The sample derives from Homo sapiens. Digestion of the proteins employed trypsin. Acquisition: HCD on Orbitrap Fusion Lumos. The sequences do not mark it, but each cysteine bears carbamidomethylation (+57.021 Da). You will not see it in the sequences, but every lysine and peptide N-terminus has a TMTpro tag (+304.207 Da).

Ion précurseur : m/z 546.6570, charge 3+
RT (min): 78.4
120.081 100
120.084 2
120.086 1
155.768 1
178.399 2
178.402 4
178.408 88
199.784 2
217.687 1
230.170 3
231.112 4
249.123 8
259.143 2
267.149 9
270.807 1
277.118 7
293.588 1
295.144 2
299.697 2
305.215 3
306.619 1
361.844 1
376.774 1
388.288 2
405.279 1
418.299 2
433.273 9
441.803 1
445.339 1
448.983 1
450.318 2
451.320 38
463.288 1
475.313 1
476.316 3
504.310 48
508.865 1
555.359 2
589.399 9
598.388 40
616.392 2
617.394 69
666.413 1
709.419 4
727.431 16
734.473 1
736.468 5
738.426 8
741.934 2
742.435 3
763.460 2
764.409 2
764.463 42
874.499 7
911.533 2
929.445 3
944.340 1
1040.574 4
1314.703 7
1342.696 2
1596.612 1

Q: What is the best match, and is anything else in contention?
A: GAAIFFEFK
Est. probability: 0.99

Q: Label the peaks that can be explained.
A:
- 120.08: F immonium
- 617.39: b4
- 504.31: b3
- 764.46: b5
- 598.39: y2
- 451.32: y1
- 727.43: y3
- 589.40: a4
- 433.27: b2
- 267.15: internal FF-CO
- 249.12: internal FE-CO
- 874.50: y4
- 277.12: internal FE
- 736.47: a5
- 709.42: y3-H2O
- 1040.57: b7
- 305.22: intact tag
- 476.32: a3
- 911.53: b6
- 299.70: y2 2+
- 295.14: internal FF
- 405.28: a2